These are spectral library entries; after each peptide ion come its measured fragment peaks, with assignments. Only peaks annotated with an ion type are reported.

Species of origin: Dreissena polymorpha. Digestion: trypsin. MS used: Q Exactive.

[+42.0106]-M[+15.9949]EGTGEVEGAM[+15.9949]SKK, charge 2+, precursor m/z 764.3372
mass 129.102, rel 402, id y1-18 | mass 147.112, rel 88, id y1 | mass 190.053, rel 999, id b1
mass 255.098, rel 59, id b2-64 | mass 257.196, rel 65, id y2-18 | mass 288.118, rel 107, id int. EGT
mass 362.238, rel 84, id y3 | mass 363.133, rel 71, id int. GAM[+15.9949]S | mass 376.117, rel 92, id b3
mass 477.159, rel 77, id b4 | mass 637.330, rel 203, id y6 | mass 702.375, rel 89, id y7-64
mass 732.336, rel 191, id parent-64^2 | mass 748.362, rel 86, id y7-18 | mass 766.374, rel 119, id y7
mass 801.443, rel 107, id y8-64 | mass 865.440, rel 249, id y8 | mass 987.500, rel 217, id y10-64
mass 1051.504, rel 255, id y10 | mass 1145.580, rel 93, id y12-64
Confidence in the match: 99%

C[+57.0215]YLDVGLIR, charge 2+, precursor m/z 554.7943
mass 86.097, rel 156, id imm(L/I) | mass 133.043, rel 235, id a1 | mass 136.076, rel 108, id imm(Y)
mass 158.092, rel 19, id y1-17 | mass 175.119, rel 165, id y1 | mass 229.117, rel 16, id int. LD
mass 270.180, rel 15, id int. VGL | mass 271.176, rel 67, id y2-17 | mass 272.123, rel 13, id int. DVG
mass 288.202, rel 30, id y2 | mass 296.106, rel 999, id a2 | mass 306.089, rel 35, id b2-18
mass 324.100, rel 209, id b2 | mass 384.263, rel 10, id y3-17 | mass 385.208, rel 47, id int. LDVG
mass 401.286, rel 10, id y3 | mass 437.185, rel 69, id b3 | mass 441.281, rel 19, id y4-17
mass 458.308, rel 241, id y4 | mass 534.203, rel 12, id b4-18 | mass 540.348, rel 13, id y5-17
mass 545.791, rel 10, id parent-18^2 | mass 552.210, rel 31, id b4 | mass 557.377, rel 523, id y5
mass 672.403, rel 465, id y6 | mass 785.487, rel 591, id y7 | mass 948.551, rel 98, id y8
Confidence in the match: 99%

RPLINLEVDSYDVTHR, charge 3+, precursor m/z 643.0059
mass 136.076, rel 782, id imm(Y) | mass 173.128, rel 209, id int. VT-28 | mass 175.119, rel 981, id y1
mass 183.113, rel 291, id int. VT-18 | mass 183.149, rel 205, id int. PL-28 | mass 200.140, rel 87, id int. IN-28
mass 201.123, rel 347, id int. VT | mass 211.144, rel 100, id int. PL | mass 228.134, rel 93, id int. IN
mass 312.179, rel 89, id y2 | mass 413.224, rel 262, id y3 | mass 480.332, rel 204, id b4
mass 512.296, rel 506, id y4 | mass 594.371, rel 930, id b5 | mass 627.320, rel 555, id y5
mass 679.462, rel 220, id a6 | mass 707.459, rel 460, id b6 | mass 790.387, rel 376, id y6
mass 808.508, rel 91, id a7 | mass 836.504, rel 999, id b7 | mass 877.423, rel 454, id y7
mass 992.440, rel 747, id y8 | mass 1050.590, rel 212, id b9 | mass 1091.507, rel 415, id y9
Confidence in the match: 99%

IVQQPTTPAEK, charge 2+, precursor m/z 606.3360
mass 84.045, rel 372, id imm(E-18) | mass 84.081, rel 597, id imm(K-17) | mass 86.097, rel 768, id imm(L/I)
mass 101.072, rel 457, id imm(Q) | mass 102.055, rel 110, id imm(E) | mass 129.102, rel 827, id y1-18
mass 130.086, rel 107, id y1-17 | mass 147.113, rel 241, id y1 | mass 185.165, rel 524, id a2
mass 213.160, rel 262, id b2 | mass 298.140, rel 105, id int. PAE | mass 341.219, rel 186, id b3
mass 372.201, rel 118, id y7^2 | mass 444.244, rel 733, id y4 | mass 491.254, rel 243, id y9-18^2
mass 597.286, rel 278, id int. PTTPAE | mass 743.391, rel 999, id y7 | mass 854.419, rel 232, id y8-17
mass 982.476, rel 108, id y9-17
Confidence in the match: 99%